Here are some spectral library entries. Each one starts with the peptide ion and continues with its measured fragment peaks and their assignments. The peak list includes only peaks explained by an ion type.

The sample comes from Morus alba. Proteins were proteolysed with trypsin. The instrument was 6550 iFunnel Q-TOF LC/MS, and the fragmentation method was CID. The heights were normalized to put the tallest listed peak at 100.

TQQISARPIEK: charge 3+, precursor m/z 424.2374
70.063 57 imm P
84.043 36 imm E-H2O
86.095 60 imm L/I
130.084 23 y(1)-NH3
147.110 23 y(1)
212.100 24 b(2)-H2O
230.113 72 b(2)
418.569 83 precursor-NH3^3+
457.271 31 y(8)^2+
512.308 17 y(9)-H2O^2+
521.305 100 y(9)^2+
576.822 19 y(10)-NH3^2+
585.331 48 y(10)^2+
800.464 25 y(7)
Conf.: highly likely, 90%

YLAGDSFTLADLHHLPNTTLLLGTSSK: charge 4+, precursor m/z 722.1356
70.063 4 imm P
86.095 28 imm L/I
136.075 39 imm Y
137.080 5 imm Y isotope
249.157 100 a(2)
277.153 53 b(2)
321.173 5 y(3)
348.192 5 b(3)
460.275 4 y(9)^2+
479.247 28 y(5)
592.326 6 y(6)
616.350 10 y(12)^2+
705.420 17 y(7)
741.431 5 y(14)^2+
846.788 5 y(24)^3+
847.126 12 y(24)^3+ isotope
870.470 52 y(25)^3+
908.140 5 y(26)^3+
919.559 4 y(9)
959.529 7 y(18)^2+
1016.082 8 y(19)^2+
1066.596 11 y(20)^2+
1091.054 4 b(20)^2+
1091.562 7 b(20)^2+ isotope
1231.707 7 y(12)
Conf.: almost certain, 99%

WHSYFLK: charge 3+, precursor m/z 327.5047
86.095 54 imm L/I
120.079 66 imm F
129.100 39 y(1)-H2O
130.085 15 y(1)-NH3
130.106 5 y(1)-H2O isotope
136.075 17 imm Y
147.112 23 y(1)
159.090 42 imm W
204.132 35 y(3)^2+
243.166 18 y(2)-NH3
260.196 68 y(2)
321.829 100 precursor-NH3^3+
329.182 22 y(5)^2+
352.151 19 b(5)-H2O^2+
388.703 9 y(6)-H2O^2+
397.715 27 y(6)^2+
407.269 62 y(3)
570.321 15 y(4)
574.235 35 b(4)
721.309 6 b(5)
Conf.: almost certain, 99%